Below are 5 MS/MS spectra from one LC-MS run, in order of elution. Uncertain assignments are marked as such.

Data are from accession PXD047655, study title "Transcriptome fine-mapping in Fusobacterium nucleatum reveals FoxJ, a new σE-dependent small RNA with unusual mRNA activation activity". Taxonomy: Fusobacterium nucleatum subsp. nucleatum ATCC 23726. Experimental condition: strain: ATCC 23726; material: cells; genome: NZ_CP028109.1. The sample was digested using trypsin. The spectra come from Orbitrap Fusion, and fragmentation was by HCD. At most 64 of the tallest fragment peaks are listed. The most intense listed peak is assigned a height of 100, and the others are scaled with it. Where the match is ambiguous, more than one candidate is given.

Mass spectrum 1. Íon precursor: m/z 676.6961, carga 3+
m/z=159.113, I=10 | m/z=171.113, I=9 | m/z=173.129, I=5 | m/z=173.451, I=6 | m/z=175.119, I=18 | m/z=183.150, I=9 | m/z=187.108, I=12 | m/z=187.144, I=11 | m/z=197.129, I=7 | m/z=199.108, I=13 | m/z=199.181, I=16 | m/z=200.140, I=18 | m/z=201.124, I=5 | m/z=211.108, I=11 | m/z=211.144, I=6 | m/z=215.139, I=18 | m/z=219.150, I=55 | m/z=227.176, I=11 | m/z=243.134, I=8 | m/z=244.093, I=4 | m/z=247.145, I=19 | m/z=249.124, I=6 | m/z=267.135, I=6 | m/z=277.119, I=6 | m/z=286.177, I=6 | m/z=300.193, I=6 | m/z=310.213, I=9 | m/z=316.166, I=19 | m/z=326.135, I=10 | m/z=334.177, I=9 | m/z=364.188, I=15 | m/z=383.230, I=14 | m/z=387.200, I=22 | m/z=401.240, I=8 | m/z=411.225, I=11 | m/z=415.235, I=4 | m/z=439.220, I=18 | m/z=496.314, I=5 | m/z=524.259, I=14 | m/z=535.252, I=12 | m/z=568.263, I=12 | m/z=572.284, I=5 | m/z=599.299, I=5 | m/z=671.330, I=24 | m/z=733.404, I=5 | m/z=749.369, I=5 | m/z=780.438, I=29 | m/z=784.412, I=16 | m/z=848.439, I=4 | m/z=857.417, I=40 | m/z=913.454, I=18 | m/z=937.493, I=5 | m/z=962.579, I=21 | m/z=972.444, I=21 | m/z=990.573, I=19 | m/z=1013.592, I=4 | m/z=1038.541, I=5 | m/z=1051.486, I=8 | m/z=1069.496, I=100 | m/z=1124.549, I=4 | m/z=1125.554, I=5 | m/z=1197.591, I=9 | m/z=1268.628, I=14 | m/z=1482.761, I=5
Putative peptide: FVSVITLAKPN[Deamidated]GEVYSFR - confident, 99%
Modifications: deamidation on N11
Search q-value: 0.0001
Protein: Multifunctional fusion protein (rph, D5RCS6)
Peak annotations:
m/z=159.113, I=10 VS-CO internal | m/z=171.113, I=9 ? | m/z=173.129, I=5 ? | m/z=173.451, I=6 ? | m/z=175.119, I=18 y1 | m/z=183.150, I=9 ? | m/z=187.108, I=12 VS internal | m/z=187.144, I=11 IT-CO internal | m/z=197.129, I=7 IT-H2O internal | m/z=199.108, I=13 ? | m/z=199.181, I=16 ? | m/z=200.140, I=18 AK internal | m/z=201.124, I=5 ? | m/z=211.108, I=11 ? | m/z=211.144, I=6 ? | m/z=215.139, I=18 IT internal | m/z=219.150, I=55 a2 | m/z=227.176, I=11 ? | m/z=243.134, I=8 ? | m/z=244.093, I=4 ? | m/z=247.145, I=19 b2 | m/z=249.124, I=6 ? | m/z=267.135, I=6 ? | m/z=277.119, I=6 ? | m/z=286.177, I=6 VSV internal | m/z=300.193, I=6 SVI internal | m/z=310.213, I=9 ? | m/z=316.166, I=19 b3-H2O | m/z=326.135, I=10 ? | m/z=334.177, I=9 b3 | m/z=364.188, I=15 ? | m/z=383.230, I=14 ? | m/z=387.200, I=22 ? | m/z=401.240, I=8 SVIT internal | m/z=411.225, I=11 ? | m/z=415.235, I=4 b4-H2O | m/z=439.220, I=18 ? | m/z=496.314, I=5 ? | m/z=524.259, I=14 ? | m/z=535.252, I=12 y9^2 | m/z=568.263, I=12 ? | m/z=572.284, I=5 y4 | m/z=599.299, I=5 y10^2 | m/z=671.330, I=24 ? | m/z=733.404, I=5 ? | m/z=749.369, I=5 ? | m/z=780.438, I=29 ? | m/z=784.412, I=16 ? | m/z=848.439, I=4 ? | m/z=857.417, I=40 y7 | m/z=913.454, I=18 ? | m/z=937.493, I=5 ? | m/z=962.579, I=21 ? | m/z=972.444, I=21 y8 | m/z=990.573, I=19 ? | m/z=1013.592, I=4 ? | m/z=1038.541, I=5 ? | m/z=1051.486, I=8 y9-H2O | m/z=1069.496, I=100 y9 | m/z=1124.549, I=4 ? | m/z=1125.554, I=5 ? | m/z=1197.591, I=9 y10 | m/z=1268.628, I=14 y11 | m/z=1482.761, I=5 y13

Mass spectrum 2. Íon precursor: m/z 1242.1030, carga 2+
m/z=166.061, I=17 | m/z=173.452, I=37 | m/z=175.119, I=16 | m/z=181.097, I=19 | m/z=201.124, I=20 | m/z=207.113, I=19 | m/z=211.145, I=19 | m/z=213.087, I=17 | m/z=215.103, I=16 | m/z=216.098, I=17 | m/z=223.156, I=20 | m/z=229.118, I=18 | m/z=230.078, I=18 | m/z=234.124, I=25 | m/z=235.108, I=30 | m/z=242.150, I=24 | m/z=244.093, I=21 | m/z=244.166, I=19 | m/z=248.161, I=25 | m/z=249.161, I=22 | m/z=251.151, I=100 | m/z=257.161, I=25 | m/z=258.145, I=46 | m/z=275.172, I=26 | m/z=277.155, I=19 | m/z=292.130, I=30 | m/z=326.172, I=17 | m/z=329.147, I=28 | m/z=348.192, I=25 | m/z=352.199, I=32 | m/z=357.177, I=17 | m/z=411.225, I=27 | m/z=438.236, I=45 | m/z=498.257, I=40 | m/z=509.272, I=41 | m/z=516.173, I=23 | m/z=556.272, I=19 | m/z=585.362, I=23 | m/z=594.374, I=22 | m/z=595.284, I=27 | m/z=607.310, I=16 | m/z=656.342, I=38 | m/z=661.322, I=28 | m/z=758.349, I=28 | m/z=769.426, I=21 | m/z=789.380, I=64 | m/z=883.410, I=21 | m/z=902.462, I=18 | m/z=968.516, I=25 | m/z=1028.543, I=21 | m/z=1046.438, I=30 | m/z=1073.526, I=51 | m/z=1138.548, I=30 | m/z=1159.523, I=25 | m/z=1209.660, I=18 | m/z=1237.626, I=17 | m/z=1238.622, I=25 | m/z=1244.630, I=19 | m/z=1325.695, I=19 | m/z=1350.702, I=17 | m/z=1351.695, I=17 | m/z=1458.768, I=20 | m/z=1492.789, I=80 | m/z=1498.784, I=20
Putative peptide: LHTNEYC[Carbamidomethyl]QLN[Deamidated]GAIGAALFAYQK - possible, 50%; else IHTNEYC[Carbamidomethyl]QLN[Deamidated]GAIGAALFAYQK - possible, 50%
Mass alone cannot separate the I and L versions.
Peak annotations (first sequence):
m/z=166.061, I=17 ? | m/z=173.452, I=37 ? | m/z=175.119, I=16 ? | m/z=181.097, I=19 ? | m/z=201.124, I=20 ? | m/z=207.113, I=19 ? | m/z=211.145, I=19 ? | m/z=213.087, I=17 ? | m/z=215.103, I=16 ? | m/z=216.098, I=17 ? | m/z=223.156, I=20 a2 | m/z=229.118, I=18 ? | m/z=230.078, I=18 ? | m/z=234.124, I=25 ? | m/z=235.108, I=30 ? | m/z=242.150, I=24 GAI internal | m/z=244.093, I=21 N[Deamidated]GA internal | m/z=244.166, I=19 ? | m/z=248.161, I=25 ? | m/z=249.161, I=22 ? | m/z=251.151, I=100 b2 | m/z=257.161, I=25 y2-H2O | m/z=258.145, I=46 y2-NH3 | m/z=275.172, I=26 y2 | m/z=277.155, I=19 ? | m/z=292.130, I=30 ? | m/z=326.172, I=17 ? | m/z=329.147, I=28 ? | m/z=348.192, I=25 ? | m/z=352.199, I=32 b3 | m/z=357.177, I=17 QLN[Deamidated] internal | m/z=411.225, I=27 ? | m/z=438.236, I=45 y3 | m/z=498.257, I=40 ? | m/z=509.272, I=41 y4 | m/z=516.173, I=23 ? | m/z=556.272, I=19 ? | m/z=585.362, I=23 ? | m/z=594.374, I=22 ? | m/z=595.284, I=27 b5 | m/z=607.310, I=16 ? | m/z=656.342, I=38 y5 | m/z=661.322, I=28 ? | m/z=758.349, I=28 b6 | m/z=769.426, I=21 y6 | m/z=789.380, I=64 ? | m/z=883.410, I=21 ? | m/z=902.462, I=18 ? | m/z=968.516, I=25 y9 | m/z=1028.543, I=21 ? | m/z=1046.438, I=30 b8 | m/z=1073.526, I=51 ? | m/z=1138.548, I=30 ? | m/z=1159.523, I=25 b9 | m/z=1209.660, I=18 y12 | m/z=1237.626, I=17 ? | m/z=1238.622, I=25 ? | m/z=1244.630, I=19 ? | m/z=1325.695, I=19 ? | m/z=1350.702, I=17 ? | m/z=1351.695, I=17 ? | m/z=1458.768, I=20 ? | m/z=1492.789, I=80 ? | m/z=1498.784, I=20 ?

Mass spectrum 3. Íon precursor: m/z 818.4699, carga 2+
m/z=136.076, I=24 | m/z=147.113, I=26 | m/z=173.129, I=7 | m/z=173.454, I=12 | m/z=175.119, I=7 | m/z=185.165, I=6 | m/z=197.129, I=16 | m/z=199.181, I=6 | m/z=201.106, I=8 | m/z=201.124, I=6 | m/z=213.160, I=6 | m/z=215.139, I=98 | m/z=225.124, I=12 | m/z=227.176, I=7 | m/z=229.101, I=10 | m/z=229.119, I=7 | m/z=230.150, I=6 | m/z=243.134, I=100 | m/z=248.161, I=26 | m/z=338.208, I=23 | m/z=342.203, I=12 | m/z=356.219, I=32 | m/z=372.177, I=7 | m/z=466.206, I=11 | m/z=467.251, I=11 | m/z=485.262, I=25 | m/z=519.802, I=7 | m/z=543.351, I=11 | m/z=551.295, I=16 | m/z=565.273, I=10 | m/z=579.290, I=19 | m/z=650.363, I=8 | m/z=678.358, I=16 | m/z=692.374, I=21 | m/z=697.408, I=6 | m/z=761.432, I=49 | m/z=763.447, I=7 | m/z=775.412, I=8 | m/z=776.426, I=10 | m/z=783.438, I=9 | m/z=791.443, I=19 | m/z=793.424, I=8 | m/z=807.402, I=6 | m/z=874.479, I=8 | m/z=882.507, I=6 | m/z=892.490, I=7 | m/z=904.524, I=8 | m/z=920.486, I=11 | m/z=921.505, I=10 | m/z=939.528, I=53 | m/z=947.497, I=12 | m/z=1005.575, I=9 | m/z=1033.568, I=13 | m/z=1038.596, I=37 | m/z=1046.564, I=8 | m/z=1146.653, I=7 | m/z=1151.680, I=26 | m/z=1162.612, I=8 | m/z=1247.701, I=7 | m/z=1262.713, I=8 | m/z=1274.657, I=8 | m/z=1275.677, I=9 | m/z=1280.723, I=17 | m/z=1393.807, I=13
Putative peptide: EILELVGVH[Carbamidomethyl]DILTK - likely, 75%
Peak annotations:
m/z=136.076, I=24 ? | m/z=147.113, I=26 y1 | m/z=173.129, I=7 ? | m/z=173.454, I=12 ? | m/z=175.119, I=7 ? | m/z=185.165, I=6 LV-CO internal | m/z=197.129, I=16 ? | m/z=199.181, I=6 IL-CO internal | m/z=201.106, I=8 ? | m/z=201.124, I=6 DI-CO internal | m/z=213.160, I=6 LV internal | m/z=215.139, I=98 a2 | m/z=225.124, I=12 b2-H2O | m/z=227.176, I=7 IL internal | m/z=229.101, I=10 ? | m/z=229.119, I=7 DI internal | m/z=230.150, I=6 y2-H2O | m/z=243.134, I=100 b2 | m/z=248.161, I=26 y2 | m/z=338.208, I=23 b3-H2O | m/z=342.203, I=12 ELV internal | m/z=356.219, I=32 b3 | m/z=372.177, I=7 ? | m/z=466.206, I=11 GVH[Carbamidomethyl]D internal | m/z=467.251, I=11 b4-H2O | m/z=485.262, I=25 b4 | m/z=519.802, I=7 y9^2 | m/z=543.351, I=11 ? | m/z=551.295, I=16 ? | m/z=565.273, I=10 ? | m/z=579.290, I=19 ? | m/z=650.363, I=8 ? | m/z=678.358, I=16 ? | m/z=692.374, I=21 ? | m/z=697.408, I=6 b6 | m/z=761.432, I=49 ? | m/z=763.447, I=7 ? | m/z=775.412, I=8 ? | m/z=776.426, I=10 ? | m/z=783.438, I=9 y6 | m/z=791.443, I=19 ? | m/z=793.424, I=8 ? | m/z=807.402, I=6 ? | m/z=874.479, I=8 ? | m/z=882.507, I=6 y7 | m/z=892.490, I=7 ? | m/z=904.524, I=8 ? | m/z=920.486, I=11 ? | m/z=921.505, I=10 ? | m/z=939.528, I=53 y8 | m/z=947.497, I=12 ? | m/z=1005.575, I=9 ? | m/z=1033.568, I=13 ? | m/z=1038.596, I=37 y9 | m/z=1046.564, I=8 ? | m/z=1146.653, I=7 ? | m/z=1151.680, I=26 y10 | m/z=1162.612, I=8 b10 | m/z=1247.701, I=7 ? | m/z=1262.713, I=8 y11-H2O | m/z=1274.657, I=8 ? | m/z=1275.677, I=9 ? | m/z=1280.723, I=17 y11 | m/z=1393.807, I=13 y12

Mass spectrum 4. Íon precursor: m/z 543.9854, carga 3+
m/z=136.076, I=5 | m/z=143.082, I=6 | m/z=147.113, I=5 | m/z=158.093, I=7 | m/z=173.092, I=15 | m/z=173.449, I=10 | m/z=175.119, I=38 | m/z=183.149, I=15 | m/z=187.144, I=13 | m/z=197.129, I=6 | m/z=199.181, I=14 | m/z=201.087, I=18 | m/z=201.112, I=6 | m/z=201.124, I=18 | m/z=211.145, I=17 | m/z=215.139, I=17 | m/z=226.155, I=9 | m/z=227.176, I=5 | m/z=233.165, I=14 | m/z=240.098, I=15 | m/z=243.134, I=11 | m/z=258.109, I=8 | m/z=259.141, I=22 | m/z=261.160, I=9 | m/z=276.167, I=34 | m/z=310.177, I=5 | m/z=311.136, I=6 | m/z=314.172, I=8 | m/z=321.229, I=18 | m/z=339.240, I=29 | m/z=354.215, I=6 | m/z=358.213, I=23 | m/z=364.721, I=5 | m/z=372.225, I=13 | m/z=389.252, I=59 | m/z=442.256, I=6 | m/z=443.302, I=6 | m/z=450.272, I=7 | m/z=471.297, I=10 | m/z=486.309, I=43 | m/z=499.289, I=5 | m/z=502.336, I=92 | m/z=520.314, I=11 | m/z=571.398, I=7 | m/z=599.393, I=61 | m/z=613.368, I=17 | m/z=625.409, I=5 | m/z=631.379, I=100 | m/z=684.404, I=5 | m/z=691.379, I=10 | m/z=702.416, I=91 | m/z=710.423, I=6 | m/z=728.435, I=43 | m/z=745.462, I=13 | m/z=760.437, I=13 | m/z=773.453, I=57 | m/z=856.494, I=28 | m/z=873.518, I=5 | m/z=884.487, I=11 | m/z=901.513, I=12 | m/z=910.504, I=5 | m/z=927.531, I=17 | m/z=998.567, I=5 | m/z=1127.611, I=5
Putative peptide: KPIFIEQAAELLTR as its M+1 isotope - confident, 99%
Modifications: none
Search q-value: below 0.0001
Protein: SIS domain protein (HMPREF0397_0269, D5RAN4)
Peak annotations:
m/z=136.076, I=5 ? | m/z=143.082, I=6 AA internal | m/z=147.113, I=5 ? | m/z=158.093, I=7 y1-NH3 | m/z=173.092, I=15 AE-CO internal | m/z=173.449, I=10 ? | m/z=175.119, I=38 y1 | m/z=183.149, I=15 PI-CO internal | m/z=187.144, I=13 LT-CO internal | m/z=197.129, I=6 LT-H2O internal | m/z=199.181, I=14 LL-CO internal | m/z=201.087, I=18 AE internal | m/z=201.112, I=6 ? | m/z=201.124, I=18 ? | m/z=211.145, I=17 PI internal | m/z=215.139, I=17 LT internal | m/z=226.155, I=9 b2 | m/z=227.176, I=5 LL internal | m/z=233.165, I=14 IF-CO internal | m/z=240.098, I=15 EQ-H2O internal | m/z=243.134, I=11 IE internal | m/z=258.109, I=8 EQ internal | m/z=259.141, I=22 y2-NH3 | m/z=261.160, I=9 IF internal | m/z=276.167, I=34 y2 | m/z=310.177, I=5 ? | m/z=311.136, I=6 ? | m/z=314.172, I=8 AEL internal | m/z=321.229, I=18 b3-H2O | m/z=339.240, I=29 b3 | m/z=354.215, I=6 ? | m/z=358.213, I=23 PIF internal | m/z=364.721, I=5 b6^2 | m/z=372.225, I=13 y3-NH3 | m/z=389.252, I=59 y3 | m/z=442.256, I=6 y8-H2O^2 | m/z=443.302, I=6 ? | m/z=450.272, I=7 ? | m/z=471.297, I=10 PIFI internal | m/z=486.309, I=43 b4 | m/z=499.289, I=5 ? | m/z=502.336, I=92 y4 | m/z=520.314, I=11 ? | m/z=571.398, I=7 a5 | m/z=599.393, I=61 b5 | m/z=613.368, I=17 y5-H2O | m/z=625.409, I=5 ? | m/z=631.379, I=100 y5 | m/z=684.404, I=5 y6-H2O | m/z=691.379, I=10 ? | m/z=702.416, I=91 y6 | m/z=710.423, I=6 b6-H2O | m/z=728.435, I=43 b6 | m/z=745.462, I=13 ? | m/z=760.437, I=13 ? | m/z=773.453, I=57 y7 | m/z=856.494, I=28 b7 | m/z=873.518, I=5 ? | m/z=884.487, I=11 y8-NH3 | m/z=901.513, I=12 y8 | m/z=910.504, I=5 b8-NH3 | m/z=927.531, I=17 b8 | m/z=998.567, I=5 b9 | m/z=1127.611, I=5 b10

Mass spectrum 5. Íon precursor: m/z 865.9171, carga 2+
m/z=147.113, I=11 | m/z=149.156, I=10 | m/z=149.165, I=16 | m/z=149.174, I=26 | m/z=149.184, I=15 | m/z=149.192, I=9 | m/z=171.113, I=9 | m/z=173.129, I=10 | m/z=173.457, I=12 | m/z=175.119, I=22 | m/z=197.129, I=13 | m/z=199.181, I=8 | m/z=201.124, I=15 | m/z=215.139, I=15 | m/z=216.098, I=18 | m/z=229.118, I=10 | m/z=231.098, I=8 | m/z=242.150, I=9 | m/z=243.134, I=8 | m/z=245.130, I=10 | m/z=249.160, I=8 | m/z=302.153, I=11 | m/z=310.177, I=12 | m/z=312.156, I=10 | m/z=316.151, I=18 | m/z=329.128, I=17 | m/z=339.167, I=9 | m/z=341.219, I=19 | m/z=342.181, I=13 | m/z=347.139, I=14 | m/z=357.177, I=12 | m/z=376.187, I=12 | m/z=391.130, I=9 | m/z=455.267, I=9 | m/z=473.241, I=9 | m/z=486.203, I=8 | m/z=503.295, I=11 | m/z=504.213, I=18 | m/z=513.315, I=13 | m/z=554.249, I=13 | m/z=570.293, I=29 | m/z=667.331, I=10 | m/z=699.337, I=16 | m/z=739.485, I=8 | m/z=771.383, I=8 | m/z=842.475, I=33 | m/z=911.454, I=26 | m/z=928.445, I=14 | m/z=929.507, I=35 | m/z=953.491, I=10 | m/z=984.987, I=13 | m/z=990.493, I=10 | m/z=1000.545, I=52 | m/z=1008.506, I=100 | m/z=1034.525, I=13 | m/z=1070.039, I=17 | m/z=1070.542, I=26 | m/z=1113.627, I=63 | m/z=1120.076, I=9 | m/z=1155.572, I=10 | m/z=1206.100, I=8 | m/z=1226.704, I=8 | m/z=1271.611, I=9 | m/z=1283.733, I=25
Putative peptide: MSQLDFPPFLDEYK as its M+1 isotope - confident, 99%
Modifications: none
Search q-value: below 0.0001
Protein: AlgX/AlgJ SGNH hydrolase-like domain-containing protein (HMPREF0397_1937, D5RFF2)
Peak annotations:
m/z=147.113, I=11 y1 | m/z=149.156, I=10 ? | m/z=149.165, I=16 ? | m/z=149.174, I=26 ? | m/z=149.184, I=15 ? | m/z=149.192, I=9 ? | m/z=171.113, I=9 ? | m/z=173.129, I=10 ? | m/z=173.457, I=12 ? | m/z=175.119, I=22 ? | m/z=197.129, I=13 ? | m/z=199.181, I=8 ? | m/z=201.124, I=15 ? | m/z=215.139, I=15 ? | m/z=216.098, I=18 ? | m/z=229.118, I=10 ? | m/z=231.098, I=8 ? | m/z=242.150, I=9 ? | m/z=243.134, I=8 ? | m/z=245.130, I=10 ? | m/z=249.160, I=8 ? | m/z=302.153, I=11 ? | m/z=310.177, I=12 y2 | m/z=312.156, I=10 ? | m/z=316.151, I=18 ? | m/z=329.128, I=17 b3-H2O | m/z=339.167, I=9 ? | m/z=341.219, I=19 ? | m/z=342.181, I=13 FPP internal | m/z=347.139, I=14 b3 | m/z=357.177, I=12 QLD internal | m/z=376.187, I=12 LDF internal | m/z=391.130, I=9 ? | m/z=455.267, I=9 PPFL internal | m/z=473.241, I=9 LDFP internal | m/z=486.203, I=8 ? | m/z=503.295, I=11 ? | m/z=504.213, I=18 ? | m/z=513.315, I=13 ? | m/z=554.249, I=13 y4 | m/z=570.293, I=29 PPFLD internal | m/z=667.331, I=10 y5 | m/z=699.337, I=16 PPFLDE internal | m/z=739.485, I=8 ? | m/z=771.383, I=8 ? | m/z=842.475, I=33 ? | m/z=911.454, I=26 y7 | m/z=928.445, I=14 ? | m/z=929.507, I=35 ? | m/z=953.491, I=10 ? | m/z=984.987, I=13 ? | m/z=990.493, I=10 y8-H2O | m/z=1000.545, I=52 ? | m/z=1008.506, I=100 y8 | m/z=1034.525, I=13 ? | m/z=1070.039, I=17 ? | m/z=1070.542, I=26 ? | m/z=1113.627, I=63 ? | m/z=1120.076, I=9 ? | m/z=1155.572, I=10 y9 | m/z=1206.100, I=8 ? | m/z=1226.704, I=8 ? | m/z=1271.611, I=9 ? | m/z=1283.733, I=25 ?